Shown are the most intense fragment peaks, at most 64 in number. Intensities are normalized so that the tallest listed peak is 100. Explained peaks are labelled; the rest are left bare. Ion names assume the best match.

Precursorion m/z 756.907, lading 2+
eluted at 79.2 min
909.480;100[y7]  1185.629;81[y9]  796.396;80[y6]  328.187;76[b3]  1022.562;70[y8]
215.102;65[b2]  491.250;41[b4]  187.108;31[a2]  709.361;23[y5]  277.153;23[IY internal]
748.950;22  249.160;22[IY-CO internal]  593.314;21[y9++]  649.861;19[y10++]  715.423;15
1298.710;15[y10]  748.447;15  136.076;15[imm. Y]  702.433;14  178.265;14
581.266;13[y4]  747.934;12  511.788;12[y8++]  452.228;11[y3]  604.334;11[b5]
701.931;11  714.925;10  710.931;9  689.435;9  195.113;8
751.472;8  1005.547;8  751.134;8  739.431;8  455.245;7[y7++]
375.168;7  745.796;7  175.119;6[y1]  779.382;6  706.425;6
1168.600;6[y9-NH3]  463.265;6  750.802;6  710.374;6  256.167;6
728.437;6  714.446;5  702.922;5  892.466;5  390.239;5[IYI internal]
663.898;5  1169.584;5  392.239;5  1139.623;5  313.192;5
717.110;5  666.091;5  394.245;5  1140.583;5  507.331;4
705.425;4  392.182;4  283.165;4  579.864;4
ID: DVIYILSKEYNR
Probability: 99%
PTMs: none | Monoisotopic mass: 1511.7984 Da | Matched intensity: 71% | Precursor neutral mass: 1511.799 Da | Order taken from the database: D1-V2, Y10-N11

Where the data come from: Sample source (organism): Homo sapiens. Cell lysis, HLA class I capture with W6/32 or HLA-DR capture with L243 on Protein A Sepharose, acetic acid elution, MWCO filtration, C18 StageTip desalting; nanoLC-MS/MS on in-house C18 columns, Orbitrap Elite (patients) or Fusion Lumos (cell lines). Experimental condition: clinical group: acute myeloid leukemia; extract: HLA-bound peptides (immunoprecipitation). Data were acquired on peptides that had not been treated with a protease. Peptides were fragmented with HCD.